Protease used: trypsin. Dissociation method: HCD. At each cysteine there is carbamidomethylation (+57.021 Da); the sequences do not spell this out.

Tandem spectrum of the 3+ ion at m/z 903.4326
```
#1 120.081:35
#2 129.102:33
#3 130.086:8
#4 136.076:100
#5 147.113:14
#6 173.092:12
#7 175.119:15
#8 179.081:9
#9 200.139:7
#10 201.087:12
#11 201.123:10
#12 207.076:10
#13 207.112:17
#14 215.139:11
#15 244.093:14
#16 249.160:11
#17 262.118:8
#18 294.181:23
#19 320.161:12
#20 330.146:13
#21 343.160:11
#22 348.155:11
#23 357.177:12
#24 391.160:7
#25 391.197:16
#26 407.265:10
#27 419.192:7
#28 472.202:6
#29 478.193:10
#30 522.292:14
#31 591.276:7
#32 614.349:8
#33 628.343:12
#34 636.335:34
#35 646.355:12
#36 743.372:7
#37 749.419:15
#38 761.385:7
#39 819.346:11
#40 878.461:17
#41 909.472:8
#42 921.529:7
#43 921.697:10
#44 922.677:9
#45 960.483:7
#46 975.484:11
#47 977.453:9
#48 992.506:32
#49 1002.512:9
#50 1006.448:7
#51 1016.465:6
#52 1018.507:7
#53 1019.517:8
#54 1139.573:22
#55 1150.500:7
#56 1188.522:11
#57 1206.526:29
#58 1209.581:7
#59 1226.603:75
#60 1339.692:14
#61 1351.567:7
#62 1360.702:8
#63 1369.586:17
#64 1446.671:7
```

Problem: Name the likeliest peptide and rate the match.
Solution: EAFAKVDTDGN(deam)GYISFNELNDLFK (prob. 99%)

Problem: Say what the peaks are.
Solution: y1 +K 147.113, y2 +F 294.181, y3 +L 407.265, y4 +D 522.292, y5 +N 636.335, y6 +L 749.419, y7 +E 878.461, y8 +N 992.506, y9 +F 1139.573, y10 +S 1226.603, y11 +I 1339.692, b2 +EA 201.087, b3 +F 348.155, b4 +A 419.192, b6 +KV 646.355, b7 +D 761.385, b9 +TD 977.453, b12 +GN(deam)G 1206.526, b13 +Y 1369.586, y1-18 129.102, y1-17 130.086, y8-17 975.484, y10-17 1209.581, b3-18 330.146, b6-18 628.343, b7-18 743.372, b10-18 1016.465, b12-18 1188.522, a2 173.092, a3 320.161, a4 391.197, internal-AK 200.139, internal-IS 201.123, internal-NE 244.093, internal-FN 262.118, internal-LND 343.160, internal-NEL 357.177, internal-FNE 391.160, internal-ELND 472.202, internal-SFNE 478.193, immonium F 120.081, immonium Y 136.076

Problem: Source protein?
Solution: Plastin-2 (LCP1, P13796), residues 16 to 39.

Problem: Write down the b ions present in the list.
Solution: b2, b3, b4, b6, b7, b9, b12 and b13.

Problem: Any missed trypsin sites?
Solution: Total missed: 1 (after K5).

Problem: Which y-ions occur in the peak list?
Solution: y1, y2, y3, y4, y5, y6, y7, y8, y9, y10 and y11.